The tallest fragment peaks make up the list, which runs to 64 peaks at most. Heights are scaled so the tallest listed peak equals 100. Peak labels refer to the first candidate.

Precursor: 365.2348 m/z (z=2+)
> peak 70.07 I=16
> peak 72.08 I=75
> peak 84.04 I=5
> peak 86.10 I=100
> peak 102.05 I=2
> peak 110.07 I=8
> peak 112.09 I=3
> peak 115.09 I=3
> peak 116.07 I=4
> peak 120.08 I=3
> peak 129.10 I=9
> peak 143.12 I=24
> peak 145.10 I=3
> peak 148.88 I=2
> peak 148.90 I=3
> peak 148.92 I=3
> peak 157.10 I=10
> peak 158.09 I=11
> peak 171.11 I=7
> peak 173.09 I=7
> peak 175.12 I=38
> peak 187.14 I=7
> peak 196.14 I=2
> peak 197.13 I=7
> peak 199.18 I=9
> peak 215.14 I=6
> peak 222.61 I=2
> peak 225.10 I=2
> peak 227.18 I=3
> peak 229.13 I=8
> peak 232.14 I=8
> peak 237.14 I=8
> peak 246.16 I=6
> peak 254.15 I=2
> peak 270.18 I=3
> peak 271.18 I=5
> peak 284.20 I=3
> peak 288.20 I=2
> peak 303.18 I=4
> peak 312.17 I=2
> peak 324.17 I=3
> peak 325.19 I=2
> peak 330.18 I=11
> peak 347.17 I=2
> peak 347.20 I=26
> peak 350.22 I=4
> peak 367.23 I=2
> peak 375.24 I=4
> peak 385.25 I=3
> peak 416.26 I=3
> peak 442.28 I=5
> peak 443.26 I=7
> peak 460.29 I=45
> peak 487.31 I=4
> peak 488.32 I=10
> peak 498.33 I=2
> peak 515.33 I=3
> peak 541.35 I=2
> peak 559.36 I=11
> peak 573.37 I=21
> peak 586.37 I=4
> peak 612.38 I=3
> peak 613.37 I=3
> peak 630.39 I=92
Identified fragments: 72.08 = imm. V | 86.10 = imm. L/I | 112.09 = imm. R-NH3 | 129.10 = a2 | 143.12 = int(GL-CO) | 145.10 = int(TA-CO) | 157.10 = b2 | 158.09 = y1-NH3 | 171.11 = int(GL) | 173.09 = int(TA) | 175.12 = y1 | 187.14 = int(LT-CO) | 197.13 = int(LT-H2O) | 199.18 = int(LL-CO) | 215.14 = int(LT) | 227.18 = int(LL) | 229.13 = y2-NH3 | 246.16 = y2 | 270.18 = b3 | 284.20 = int(GLL) | 330.18 = y3-NH3 | 347.20 = y3 | 385.25 = int(GLLT) | 442.28 = y4-H2O | 443.26 = y4-NH3 | 460.29 = y4 | 573.37 = y5 | 612.38 = y6-H2O | 613.37 = y6-NH3 | 630.39 = y6
Top candidate: VGLLTAR
Est. probability: 99%
Also possible: nothing close
Modified residues: none
Molecular formula: C32H60N10O9
Theoretical neutral mass: 728.4545 Da
Explained intensity: 80%
Cleavages seen: 6 of 6
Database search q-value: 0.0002
From protein: Uncharacterized protein (TGME49_312420, S8EY22)
Order taken from the database: none

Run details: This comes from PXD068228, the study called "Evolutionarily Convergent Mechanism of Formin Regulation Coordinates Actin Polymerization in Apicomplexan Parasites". The sample analysed here came from Toxoplasma gondii ME49. Conditions of this sample: strain: ME49; extract: in-gel tryptic digest. The sample was digested using trypsin. Spectra from Orbitrap Eclipse.